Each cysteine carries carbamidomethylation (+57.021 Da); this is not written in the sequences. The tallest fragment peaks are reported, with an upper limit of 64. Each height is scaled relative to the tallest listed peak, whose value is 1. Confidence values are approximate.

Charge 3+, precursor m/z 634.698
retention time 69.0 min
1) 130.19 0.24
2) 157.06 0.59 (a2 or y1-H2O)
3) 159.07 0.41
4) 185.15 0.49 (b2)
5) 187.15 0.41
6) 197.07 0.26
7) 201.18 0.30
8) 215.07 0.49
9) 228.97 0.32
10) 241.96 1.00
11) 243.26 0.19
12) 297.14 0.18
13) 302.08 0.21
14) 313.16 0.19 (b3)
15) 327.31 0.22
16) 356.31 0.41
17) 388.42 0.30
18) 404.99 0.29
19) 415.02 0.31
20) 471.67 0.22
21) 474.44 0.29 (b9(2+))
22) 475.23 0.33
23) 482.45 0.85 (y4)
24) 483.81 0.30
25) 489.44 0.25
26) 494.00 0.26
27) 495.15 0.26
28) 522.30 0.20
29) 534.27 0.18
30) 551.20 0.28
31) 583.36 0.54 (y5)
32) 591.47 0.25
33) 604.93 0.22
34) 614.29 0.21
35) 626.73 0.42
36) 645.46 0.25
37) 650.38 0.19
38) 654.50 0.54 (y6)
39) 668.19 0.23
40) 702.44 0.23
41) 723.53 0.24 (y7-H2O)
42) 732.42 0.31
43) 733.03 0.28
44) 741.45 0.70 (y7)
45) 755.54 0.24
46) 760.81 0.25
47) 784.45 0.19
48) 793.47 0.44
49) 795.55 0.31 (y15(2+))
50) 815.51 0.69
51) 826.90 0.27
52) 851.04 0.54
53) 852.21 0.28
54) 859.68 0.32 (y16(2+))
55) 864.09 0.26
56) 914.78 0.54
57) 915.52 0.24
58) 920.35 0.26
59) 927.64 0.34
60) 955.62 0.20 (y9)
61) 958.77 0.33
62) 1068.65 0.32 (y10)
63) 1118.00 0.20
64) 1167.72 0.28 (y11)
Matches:
* ALQADVHVLTLSATPIPR - high
Molecular formula: C85H144N24O25
Calculated monoisotopic mass: 1901.0734 Da
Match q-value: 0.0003
From protein: Transcription-repair-coupling factor (mfd, A0AAX3WE50)
Position in protein: 789-806
Taxon: Methylorubrum extorquens

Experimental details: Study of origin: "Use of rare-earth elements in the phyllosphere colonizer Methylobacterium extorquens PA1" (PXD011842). The biological source of the sample is Methylorubrum extorquens PA1. The peptides result from digestion with trypsin. The instrument in this experiment was Orbitrap Fusion; ions were fragmented by HCD. Low-resolution MS/MS; allow 0.5 m/z on fragment masses.